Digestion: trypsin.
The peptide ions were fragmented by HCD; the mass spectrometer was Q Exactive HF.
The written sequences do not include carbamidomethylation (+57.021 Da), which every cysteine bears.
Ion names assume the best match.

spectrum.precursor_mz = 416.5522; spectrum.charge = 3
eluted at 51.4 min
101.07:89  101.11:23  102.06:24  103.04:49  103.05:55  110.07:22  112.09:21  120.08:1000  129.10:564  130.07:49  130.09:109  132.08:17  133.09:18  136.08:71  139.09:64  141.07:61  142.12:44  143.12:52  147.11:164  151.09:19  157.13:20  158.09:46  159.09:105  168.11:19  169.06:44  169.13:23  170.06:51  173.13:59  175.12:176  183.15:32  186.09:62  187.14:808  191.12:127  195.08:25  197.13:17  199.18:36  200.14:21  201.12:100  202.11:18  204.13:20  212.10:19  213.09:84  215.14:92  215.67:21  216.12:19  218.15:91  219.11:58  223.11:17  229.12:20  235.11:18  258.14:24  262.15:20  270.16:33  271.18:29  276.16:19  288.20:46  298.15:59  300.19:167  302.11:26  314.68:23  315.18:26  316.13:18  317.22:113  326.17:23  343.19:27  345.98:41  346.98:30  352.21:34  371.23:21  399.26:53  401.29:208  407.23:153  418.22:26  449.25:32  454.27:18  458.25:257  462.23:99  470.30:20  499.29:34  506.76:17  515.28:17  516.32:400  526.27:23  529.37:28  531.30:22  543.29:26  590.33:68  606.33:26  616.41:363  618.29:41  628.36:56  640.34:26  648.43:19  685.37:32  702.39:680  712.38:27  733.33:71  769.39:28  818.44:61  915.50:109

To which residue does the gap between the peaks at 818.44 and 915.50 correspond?
They sit 97.06 apart, and that matches proline (P) (residue mass 97.05).

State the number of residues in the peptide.
10 amino acid residues.

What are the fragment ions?
- K immonium, 101.11
- E immonium, 102.06
- F immonium, 120.08
- y1-H2O, 129.10
- y1-NH3, 130.09
- y1, 147.11
- W immonium, 159.09
- a2, 191.12
- b2, 219.11
- y3-NH3 2+, 223.11
- y2-H2O, 258.14
- y2, 276.16
- b3-NH3, 316.13
- internal-PDL, 326.17
- y5 2+, 352.21
- y7-H2O 2+, 449.25
- internal-PDLK, 454.27
- y7 2+, 458.25
- y3, 462.23
- y8-NH3 2+, 506.76
- y8 2+, 515.28
- internal-DLKW, 543.29
- y4, 590.33
- internal-PDLKW, 640.34
- b7-NH3, 769.39
- y6, 818.44
- y7, 915.50

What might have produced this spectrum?
FANPDLKWEK
Estimated probability: 99%
Runners-up: nothing close

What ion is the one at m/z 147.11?
m/z 147.11 is y1: the last residue (K), charge 1+.